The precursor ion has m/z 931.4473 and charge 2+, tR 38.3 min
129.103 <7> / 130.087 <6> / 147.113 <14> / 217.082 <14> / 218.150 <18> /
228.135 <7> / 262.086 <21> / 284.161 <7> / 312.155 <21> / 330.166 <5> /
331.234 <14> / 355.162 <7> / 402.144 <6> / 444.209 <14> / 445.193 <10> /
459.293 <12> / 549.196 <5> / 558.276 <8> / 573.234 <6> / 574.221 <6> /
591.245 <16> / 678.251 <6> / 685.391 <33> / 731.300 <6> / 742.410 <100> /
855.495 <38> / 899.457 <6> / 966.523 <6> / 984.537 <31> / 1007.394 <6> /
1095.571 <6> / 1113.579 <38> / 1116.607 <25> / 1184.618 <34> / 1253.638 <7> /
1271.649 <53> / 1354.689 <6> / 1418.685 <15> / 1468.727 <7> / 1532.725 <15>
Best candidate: DTINM[Oxidation]SAEELGPEQLAK
Confidence in the match: secure
Elemental formula: C77H128N20O31S
Explained intensity: 90%
Backbone bonds with an ion: 14 of 16
Protein match: Peptidase B (pepB, Q7N231)
Location: 113-129
Precursor neutral mass: 1860.880 Da
Residues the ladder does not order: D1-T2, P12-E13
Peaks accounted for: [(129.10, "y1-H2O+"), (130.09, "y1-NH3+"), (147.11, "y1+"), (217.08, "b2+"), (218.15, "y2+"), (228.14, "int IN"), (262.09, "int NM[Oxidation]"), (312.16, "b3-H2O+"), (330.17, "b3+"), (331.23, "y3+"), (355.16, "int PEQ"), (444.21, "b4+"), (459.29, "y4+"), (573.23, "b5-H2O+"), (574.22, "b5-NH3+"), (591.25, "b5+"), (685.39, "y6+"), (731.30, "b7-H2O+"), (742.41, "y7+"), (855.50, "y8+"), (899.46, "precursor-CH4SO++"), (966.52, "y9-H2O+"), (984.54, "y9+"), (1007.39, "b9+"), (1095.57, "y10-H2O+"), (1113.58, "y10+"), (1184.62, "y11+"), (1253.64, "y12-H2O+"), (1271.65, "y12+"), (1354.69, "y13-CH4SO+"), (1418.69, "y13+"), (1468.73, "y14-CH4SO+"), (1532.73, "y14+")]

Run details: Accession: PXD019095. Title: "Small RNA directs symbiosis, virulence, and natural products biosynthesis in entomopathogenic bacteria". Organism(s): Photorhabdus laumondii. Protein cleavage by trypsin. Instrument: Q Exactive.